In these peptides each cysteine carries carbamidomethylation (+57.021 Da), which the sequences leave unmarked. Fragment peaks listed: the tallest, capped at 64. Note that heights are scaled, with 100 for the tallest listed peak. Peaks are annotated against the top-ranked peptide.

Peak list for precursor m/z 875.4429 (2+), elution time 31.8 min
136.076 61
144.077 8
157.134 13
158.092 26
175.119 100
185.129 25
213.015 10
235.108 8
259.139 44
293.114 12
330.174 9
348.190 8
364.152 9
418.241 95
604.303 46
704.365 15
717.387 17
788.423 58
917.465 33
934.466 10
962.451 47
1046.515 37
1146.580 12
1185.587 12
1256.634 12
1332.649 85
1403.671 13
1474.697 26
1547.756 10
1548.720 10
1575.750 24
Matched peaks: y(1)+ 175.119; y(4)+ 418.241; y(6)+ 604.303; y(7)+ 717.387; y(8)+ 788.423; y(9)+ 917.465; y(10)+ 1046.515; b(2)+ 185.129; b(3)+ 348.190; b(6)+ 704.365; b(8)+ 962.451; b(10)+ 1146.580; b(12)+ 1332.649; b(13)+ 1403.671; b(14)+ 1474.697; b(15)+ 1575.750; y(1)-NH3+ 158.092; y(2)-NH3+ 259.139; y(3)-NH3+ 330.174; y(12)-NH3+ 1256.634; y(14)-H2O+ 1547.756; y(14)-NH3+ 1548.720; b(11)-H2O+ 1185.587; a(2)+ 157.134; a(8)+ 934.466; internal AY 235.108; internal YE 293.114; internal AYE 364.152; imm(Y) 136.076
Potential peptides:
- IAYEAREEALGEAATR | 0.99
Mods: none
Monoisotopic mass: 1748.8693 Da
Precursor error: +1.1 ppm
Intensity explained: 98%
Bonds covered: 11 of 15
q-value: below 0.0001
Order not fixed by the main ion series: I1-A2, E4-R6, G11-E12

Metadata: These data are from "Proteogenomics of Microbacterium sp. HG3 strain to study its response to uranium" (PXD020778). The sample derives from Microbacterium sp. Sample conditions: strain: HG3. Peptides were produced with trypsin as the protease. The instrument in this experiment was Q Exactive HF.